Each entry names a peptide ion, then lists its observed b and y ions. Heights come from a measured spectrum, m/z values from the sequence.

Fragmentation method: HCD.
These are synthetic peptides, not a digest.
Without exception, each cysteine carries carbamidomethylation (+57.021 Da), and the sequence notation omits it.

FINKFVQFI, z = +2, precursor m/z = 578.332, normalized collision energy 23
132.102	16.7 [y1],
261.160	29.0 [b2],
279.170	80.6 [y2],
375.203	8.7 [b3],
407.229	15.0 [y3],
439.250	30.2 [b7++],
503.298	7.1 [b4],
506.297	2.2 [y4],
512.784	28.1 [b8++],
650.366	9.0 [b5],
653.366	2.3 [y5],
749.434	29.7 [b6],
781.461	6.0 [y6],
877.493	100.0 [b7],
895.504	72.6 [y7],
1008.588	5.7 [y8],
1024.562	29.2 [b8]

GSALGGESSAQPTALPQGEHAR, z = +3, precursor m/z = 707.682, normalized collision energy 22
145.061	1.4 [b2],
175.119	1.8 [y1],
216.098	19.5 [b3],
246.156	0.8 [y2],
329.182	23.6 [b4],
386.203	10.1 [b5],
397.699	19.0 [y7++],
443.225	3.0 [b6],
454.241	3.9 [y8++],
489.759	1.0 [y9++],
569.279	2.6 [y5],
572.267	8.5 [b7],
588.810	23.8 [y11++],
652.839	4.3 [y12++],
659.299	4.0 [b8],
688.357	10.2 [y13++],
697.338	2.9 [y6],
731.873	13.5 [y14++],
775.390	29.1 [y15++],
794.390	36.7 [y7],
817.369	2.6 [b10],
839.911	10.3 [y16++],
868.422	32.5 [y17++],
896.932	100.0 [y18++],
907.474	4.3 [y8],
945.427	6.7 [b11],
953.474	8.9 [y19++],
978.512	2.3 [y9],
988.993	1.9 [y20++],
1079.559	1.2 [y10],
1176.612	11.9 [y11],
1214.565	3.5 [b14],
1327.649	2.4 [b15]

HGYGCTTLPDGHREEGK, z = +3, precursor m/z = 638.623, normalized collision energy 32
147.113	2.6 [y1],
167.092	1.0 [y3++],
195.088	19.5 [b2],
204.134	12.1 [y2],
288.105	1.0 [b5++],
333.177	2.2 [y3],
338.629	2.1 [b6++],
358.151	7.8 [b3],
378.193	1.1 [y6++],
389.153	0.6 [b7++],
406.704	31.5 [y7++],
415.172	3.0 [b4],
462.219	1.1 [y4],
464.218	0.9 [y8++],
512.744	65.4 [y9++],
569.286	8.3 [y10++],
575.203	8.2 [b5],
618.321	4.4 [y5],
619.810	2.0 [y11++],
670.334	2.4 [y12++],
676.251	9.0 [b6],
726.826	0.7 [b13++],
750.349	2.0 [y13++],
755.379	3.7 [y6],
777.298	31.2 [b7],
778.860	9.3 [y14++],
791.347	2.3 [b14++],
812.401	21.1 [y7],
855.868	10.2 [b15++],
860.391	11.6 [y15++],
884.379	3.5 [b16++],
888.902	27.1 [y16++],
890.383	19.8 [b8],
927.428	11.6 [y8],
1024.481	100.0 [y9],
1102.462	6.8 [b10],
1137.565	4.7 [y10],
1238.612	2.5 [y11]

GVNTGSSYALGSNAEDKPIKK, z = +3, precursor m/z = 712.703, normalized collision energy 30
136.074	3.2 [imm. Y],
147.113	8.4 [y1],
157.097	38.1 [b2],
271.140	20.0 [b3],
275.208	7.8 [y2],
307.223	4.5 [y5++],
372.188	12.7 [b4],
429.209	1.4 [b5],
485.345	21.2 [y4],
516.241	0.9 [b6],
521.798	1.3 [y9++],
565.314	3.8 [y10++],
593.825	18.7 [y11++],
613.440	17.9 [y5],
650.367	15.1 [y12++],
685.886	26.2 [y13++],
728.466	4.6 [y6],
767.417	18.7 [y14++],
810.933	29.5 [y15++],
854.449	32.3 [y16++],
857.509	5.5 [y7],
882.960	100.0 [y17++],
928.546	4.5 [y8],
933.484	47.0 [y18++],
990.505	65.1 [y19++],
1042.589	5.6 [y9],
1129.621	6.9 [y10],
1186.643	24.2 [y11],
1299.727	8.8 [y12],
1370.764	6.0 [y13]

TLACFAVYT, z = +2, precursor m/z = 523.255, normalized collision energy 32
120.066	100.0 [y1],
215.139	32.9 [b2],
283.129	66.0 [y2],
286.176	9.3 [b3],
446.207	9.1 [b4],
593.275	12.5 [b5],
664.312	25.4 [b6],
763.381	9.2 [b7]

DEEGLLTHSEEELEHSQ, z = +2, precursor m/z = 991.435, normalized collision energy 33
147.076	10.3 [y1],
234.108	36.6 [y2],
245.077	65.8 [b2],
371.167	100.0 [y3],
374.119	22.7 [b3],
431.141	84.3 [b4],
500.210	20.9 [y4],
544.225	38.8 [b5],
544.231	38.8 [y9++],
612.760	15.3 [y10++],
613.294	18.4 [y5],
620.770	1.6 [b11++],
657.309	10.2 [b6],
663.284	8.7 [y11++],
685.291	4.4 [b12++],
719.826	9.5 [y12++],
742.337	9.7 [y6],
758.357	7.5 [b7],
776.368	2.8 [y13++],
804.879	7.8 [y14++],
806.355	1.3 [b14++],
869.400	5.3 [y15++],
871.379	7.2 [y7],
874.884	12.9 [b15++],
895.416	12.4 [b8],
918.400	8.3 [b16++],
933.921	1.7 [y16++],
982.448	25.0 [b9],
1000.422	5.9 [y8],
1087.454	23.3 [y9],
1111.490	4.8 [b10],
1224.513	21.0 [y10],
1240.533	7.9 [b11],
1325.560	15.1 [y11],
1369.575	9.3 [b12],
1438.645	3.8 [y12],
1482.659	2.8 [b13],
1611.702	1.3 [b14]

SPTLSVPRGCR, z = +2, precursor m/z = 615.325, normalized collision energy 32
175.119	100.0 [y1],
185.092	47.5 [b2],
286.140	66.8 [b3],
323.166	28.1 [y5++],
372.700	15.2 [y6++],
392.171	36.0 [y3],
399.224	37.4 [b4],
416.216	16.7 [y7++],
472.758	22.6 [y8++],
486.256	17.4 [b5],
523.282	36.5 [y9++],
571.809	95.7 [y10++],
645.325	67.1 [y5],
744.393	6.7 [y6],
831.425	52.6 [y7],
838.478	7.1 [b8],
944.509	38.1 [y8],
1045.557	15.1 [y9],
1055.530	37.8 [b10]

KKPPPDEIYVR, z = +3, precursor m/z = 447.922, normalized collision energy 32
129.102	23.1 [b2++],
175.119	26.2 [y1],
219.129	4.5 [y3++],
226.155	7.1 [b4++],
257.197	4.0 [b2],
274.187	18.0 [y2],
274.681	1.1 [b5++],
275.671	1.8 [y4++],
332.195	2.7 [b6++],
354.250	4.4 [b3],
396.716	2.9 [b7++],
437.251	100.0 [y3],
446.232	9.1 [y7++],
451.303	4.0 [b4],
453.258	1.2 [b8++],
494.759	37.3 [y8++],
534.790	1.9 [b9++],
543.285	18.0 [y9++],
550.335	44.2 [y4],
607.332	4.4 [y10++],
663.382	2.3 [b6],
679.377	35.0 [y5],
792.425	8.2 [b7],
794.404	31.4 [y6],
891.457	23.2 [y7],
988.510	6.8 [y8]

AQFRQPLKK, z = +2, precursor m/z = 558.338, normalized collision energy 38
147.113	57.2 [y1],
200.103	33.6 [b2],
275.208	34.3 [y2],
316.169	41.2 [b5++],
503.272	31.9 [b4],
631.331	99.2 [b5],
841.468	100.0 [b7],
916.573	47.5 [y7],
969.563	63.3 [b8]

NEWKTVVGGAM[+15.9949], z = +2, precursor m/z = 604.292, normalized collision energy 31
166.053	100.0 [y1],
237.090	29.1 [y2],
244.093	21.7 [b2],
294.112	11.3 [y3],
351.133	30.7 [y4],
430.172	13.5 [b3],
450.202	15.5 [y5],
482.750	1.6 [y9++],
521.769	1.1 [b10++],
549.270	2.5 [y6],
558.267	2.5 [b4],
650.318	3.7 [y7],
659.315	4.0 [b5],
758.383	6.8 [b6],
778.413	13.0 [y8],
857.452	8.7 [b7],
914.473	3.7 [b8],
964.492	20.2 [y9],
971.495	3.9 [b9],
1042.532	8.3 [b10]

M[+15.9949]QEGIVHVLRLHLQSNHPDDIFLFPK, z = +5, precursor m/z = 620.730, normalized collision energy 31
147.113	15.7 [y1],
244.166	100.0 [y2],
276.101	13.0 [b2],
391.234	15.4 [y3],
405.144	7.3 [b3],
406.192	4.8 [b7++],
462.165	2.2 [b4],
477.263	1.5 [b12+++],
504.318	6.2 [y4],
514.957	1.5 [b13+++],
546.292	71.6 [y9++],
557.643	1.4 [b14+++],
575.249	4.7 [b5],
590.319	6.2 [b10++],
614.822	2.4 [y10++],
624.668	4.1 [b16+++],
651.386	11.4 [y5],
670.355	6.6 [b17+++],
715.390	6.7 [b12++],
730.732	8.9 [y18+++],
763.755	18.3 [y19+++],
779.388	16.1 [y13++],
779.390	16.1 [b20+++],
809.441	15.7 [y20+++],
817.085	8.0 [b21+++],
835.930	3.4 [y14++],
842.464	4.1 [y21+++],
866.108	6.1 [b22+++],
879.497	8.7 [y7],
936.499	7.1 [b16++],
994.524	7.8 [y8],
1091.577	8.5 [y9]